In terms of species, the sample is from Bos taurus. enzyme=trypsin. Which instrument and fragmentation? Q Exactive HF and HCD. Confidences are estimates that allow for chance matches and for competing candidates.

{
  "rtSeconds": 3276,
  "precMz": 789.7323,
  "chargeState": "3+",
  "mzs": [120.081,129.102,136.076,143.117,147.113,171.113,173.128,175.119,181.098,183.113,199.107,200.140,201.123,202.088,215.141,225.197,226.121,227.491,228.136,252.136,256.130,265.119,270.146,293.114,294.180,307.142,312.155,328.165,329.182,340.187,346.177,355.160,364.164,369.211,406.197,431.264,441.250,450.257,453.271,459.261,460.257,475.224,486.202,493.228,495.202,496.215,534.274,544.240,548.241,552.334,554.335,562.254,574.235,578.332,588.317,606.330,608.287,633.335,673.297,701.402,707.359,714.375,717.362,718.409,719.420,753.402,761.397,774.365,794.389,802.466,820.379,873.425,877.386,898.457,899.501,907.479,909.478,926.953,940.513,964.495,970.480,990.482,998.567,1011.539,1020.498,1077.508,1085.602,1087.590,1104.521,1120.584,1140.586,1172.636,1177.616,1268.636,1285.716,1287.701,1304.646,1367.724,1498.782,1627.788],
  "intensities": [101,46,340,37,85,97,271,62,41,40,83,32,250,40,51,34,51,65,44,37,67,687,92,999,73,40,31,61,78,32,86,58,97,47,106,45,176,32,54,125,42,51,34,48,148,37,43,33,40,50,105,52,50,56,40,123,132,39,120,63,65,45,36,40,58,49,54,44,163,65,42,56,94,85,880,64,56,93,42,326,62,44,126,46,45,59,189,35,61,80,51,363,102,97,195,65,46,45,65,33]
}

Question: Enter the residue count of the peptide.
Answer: The peptide has 24 residues.

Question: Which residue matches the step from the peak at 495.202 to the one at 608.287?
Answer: Spacing 113.085 -> leucine or isoleucine (L/I), residue mass 113.084.

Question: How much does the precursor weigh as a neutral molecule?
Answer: Take the m/z, subtract 1.00728, multiply what remains by 3, and you get 2366.175 Da.

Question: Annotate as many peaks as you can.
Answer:
- y1 +K, 147.113
- y2 +C[Carbamidomethyl], 307.142
- y3 +G, 364.164
- y4 +M, 495.202
- y5 +I, 608.287
- y6 +V, 707.359
- y7 +S, 794.389
- y8 +L, 907.479
- y9 +G, 964.495
- y11 +GV, 1120.584
- y12 +G, 1177.616
- b2 +VT, 201.123
- b9, 873.425
- b10 +F, 1020.498
- b11 +G, 1077.508
- b14 +LGG, 1304.646
- y1-H2O, 129.102
- b2-H2O, 183.113
- a2, 173.128
- int GLG, 228.136
- int TPG, 256.130
- F immonium, 120.081

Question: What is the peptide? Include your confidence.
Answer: VTPGSTC[Carbamidomethyl]AVFGLGGVGLSVIMGC[Carbamidomethyl]K - confident, 99%
Probably co-isolated: YEISSVPTFLFFK, 2+, precursor 789.42. Ions: b2 293.114, y2 294.180, b3 406.197, y3 441.250, b4 493.228, y4 554.335, y5 701.402, y7 899.501, y8 998.567, y9 1085.602, y10 1172.636, y11 1285.716